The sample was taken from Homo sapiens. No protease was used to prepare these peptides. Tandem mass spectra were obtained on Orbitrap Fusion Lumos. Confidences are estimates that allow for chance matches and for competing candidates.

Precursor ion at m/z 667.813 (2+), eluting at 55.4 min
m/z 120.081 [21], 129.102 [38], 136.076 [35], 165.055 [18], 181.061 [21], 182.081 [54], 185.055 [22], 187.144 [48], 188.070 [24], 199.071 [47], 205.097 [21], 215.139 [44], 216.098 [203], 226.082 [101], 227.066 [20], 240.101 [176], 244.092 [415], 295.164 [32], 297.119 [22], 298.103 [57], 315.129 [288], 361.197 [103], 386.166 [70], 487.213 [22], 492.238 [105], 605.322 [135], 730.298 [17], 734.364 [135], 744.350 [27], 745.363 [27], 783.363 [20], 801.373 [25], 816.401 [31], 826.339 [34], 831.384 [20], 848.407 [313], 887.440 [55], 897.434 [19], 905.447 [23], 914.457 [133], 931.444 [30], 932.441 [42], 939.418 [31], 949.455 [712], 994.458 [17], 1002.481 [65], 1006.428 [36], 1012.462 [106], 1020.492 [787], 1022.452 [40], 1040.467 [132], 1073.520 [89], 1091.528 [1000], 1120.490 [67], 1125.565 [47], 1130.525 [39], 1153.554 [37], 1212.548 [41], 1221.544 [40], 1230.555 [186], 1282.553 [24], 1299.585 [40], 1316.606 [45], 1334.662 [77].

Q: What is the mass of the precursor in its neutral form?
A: It is 1333.611 Da, since (m/z − 1.00728) × 2 gives that value.

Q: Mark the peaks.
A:
y1 +W: 205.097
y2 +R: 361.197
y3 +M: 492.238
y4 +L: 605.322
y5 +E: 734.364
y6 +N: 848.407
y7 +T: 949.455
y8 +A: 1020.492
y9 +A: 1091.528
b2 +NE: 244.092
b3 +A: 315.129
b4 +A: 386.166
b5 +T: 487.213
b7 +NE: 730.298
b10 +LMR: 1130.525
y6-NH3: 831.384
y7-H2O: 931.444
y8-H2O: 1002.481
y9-H2O: 1073.520
b2-H2O: 226.082
b2-NH3: 227.066
b3-H2O: 297.119
b3-NH3: 298.103
a2: 216.098

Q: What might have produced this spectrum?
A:
1. NEAATNELMRW - very strong

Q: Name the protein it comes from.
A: Piwi-like protein 2 (PIWIL2, Q8TC59), residues 542 to 552.

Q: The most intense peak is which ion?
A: m/z 1091.528 = y9; the last 9 residues (AATNELMRW), charge 1+.

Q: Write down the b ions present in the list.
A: b2, b3, b4, b5, b7 and b10.

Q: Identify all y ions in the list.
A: y1, y2, y3, y4, y5, y6, y7, y8 and y9.